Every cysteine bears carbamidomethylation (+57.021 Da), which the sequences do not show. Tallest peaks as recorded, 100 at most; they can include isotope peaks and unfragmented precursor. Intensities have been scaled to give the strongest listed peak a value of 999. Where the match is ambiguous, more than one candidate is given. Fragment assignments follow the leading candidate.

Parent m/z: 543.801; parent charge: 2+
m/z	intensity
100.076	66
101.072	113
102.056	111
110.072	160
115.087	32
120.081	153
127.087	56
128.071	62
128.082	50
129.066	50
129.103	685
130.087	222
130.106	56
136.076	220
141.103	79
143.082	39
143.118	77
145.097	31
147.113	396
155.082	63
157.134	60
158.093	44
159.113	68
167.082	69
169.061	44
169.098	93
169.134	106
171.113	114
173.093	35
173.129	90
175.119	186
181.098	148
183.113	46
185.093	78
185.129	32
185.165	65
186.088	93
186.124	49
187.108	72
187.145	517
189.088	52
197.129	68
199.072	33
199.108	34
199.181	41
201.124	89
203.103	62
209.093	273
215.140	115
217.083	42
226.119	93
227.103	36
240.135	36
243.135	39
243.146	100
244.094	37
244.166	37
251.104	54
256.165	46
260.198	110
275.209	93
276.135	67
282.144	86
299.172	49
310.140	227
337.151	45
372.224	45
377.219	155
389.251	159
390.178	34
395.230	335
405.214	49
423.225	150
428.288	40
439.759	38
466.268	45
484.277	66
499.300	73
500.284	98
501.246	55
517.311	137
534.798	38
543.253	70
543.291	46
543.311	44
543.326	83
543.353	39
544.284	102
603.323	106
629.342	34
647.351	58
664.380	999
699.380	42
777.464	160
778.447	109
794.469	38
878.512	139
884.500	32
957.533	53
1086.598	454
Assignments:
Imm-Q	101.072
Imm-F	120.081
y1-H2O	129.103
y1-NH3	130.087
y1-H2O 13C	130.106
y1	147.113
a2	181.098
b2	209.093
y2	275.209
a3	282.144
b3	310.140
y3-NH3	372.224
y3	389.251
int(FQN)	390.178
a4	395.230
b4-H2O	405.214
b4	423.225
y7++	439.759
y4-H2O	499.300
y4-NH3	500.284
y4	517.311
parent-H2O++	534.798
y5-NH3	647.351
y5	664.380
y6	777.464
y7	878.512
parent	1086.598
Ranking:
1) (-17.03)-QPTIFQNKK - secure, 99%
Chemical formula: C50H79N13O14
Calculated monoisotopic mass: 1085.5869 Da
Explained intensity: 50%
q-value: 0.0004
Source protein: Small ribosomal subunit protein uS17 (Rps11, P62281)
Residues: 13-21
Residues the ladder does not order: Q1-P2

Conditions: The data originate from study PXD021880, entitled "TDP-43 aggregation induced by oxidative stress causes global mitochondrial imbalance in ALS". Sample species: Mus musculus. The enzyme used for digestion was trypsin. Instrument: Q Exactive HF. These are deconvoluted peaks, so an ion of higher charge, the precursor included, can appear at its 1+ m/z.